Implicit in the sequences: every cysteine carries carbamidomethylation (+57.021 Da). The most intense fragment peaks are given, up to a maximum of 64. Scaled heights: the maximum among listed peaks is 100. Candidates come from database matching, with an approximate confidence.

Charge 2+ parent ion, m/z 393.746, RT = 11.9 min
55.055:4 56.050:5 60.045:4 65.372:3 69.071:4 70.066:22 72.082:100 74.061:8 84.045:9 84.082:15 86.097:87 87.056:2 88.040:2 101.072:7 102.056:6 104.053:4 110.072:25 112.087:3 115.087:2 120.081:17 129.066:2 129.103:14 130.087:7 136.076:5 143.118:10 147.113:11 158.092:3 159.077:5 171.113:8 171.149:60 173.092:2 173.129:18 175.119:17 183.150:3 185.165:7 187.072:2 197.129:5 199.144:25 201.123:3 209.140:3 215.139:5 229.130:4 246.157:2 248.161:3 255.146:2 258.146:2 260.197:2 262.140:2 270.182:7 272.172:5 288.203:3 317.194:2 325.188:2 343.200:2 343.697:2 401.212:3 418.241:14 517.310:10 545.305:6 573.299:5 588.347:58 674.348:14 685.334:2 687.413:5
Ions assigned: 72.082 [immonium V]; 74.061 [immonium T]; 112.087 [immonium R-NH3]; 143.118 [VA-CO internal]; 158.092 [y_1-NH3+]; 171.113 [VA internal]; 171.149 [a_2+]; 173.092 [TA internal]; 173.129 [VT-CO internal]; 175.119 [y_1+]; 199.144 [b_2+]; 201.123 [VT internal]; 229.130 [y_2-NH3+]; 246.157 [y_2+]; 270.182 [b_3+]; 317.194 [y_3+]; 343.200 [AVTA internal]; 401.212 [y_4-NH3+]; 418.241 [y_4+]; 517.310 [y_5+]; 588.347 [y_6+]; 687.413 [y_7+]
Interpretation: VVAVTAAR
ID confidence: confident, 99%
Elemental formula: C34H63N11O10
Theoretical neutral mass: 785.4759 Da
Intensity explained: 52%
Bonds covered: 7 of 7
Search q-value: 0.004
Precursor neutral mass: 785.477 Da
Residues the ladder does not order: none

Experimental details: Proteolysis was carried out with trypsin. Precursor fragmentation: HCD.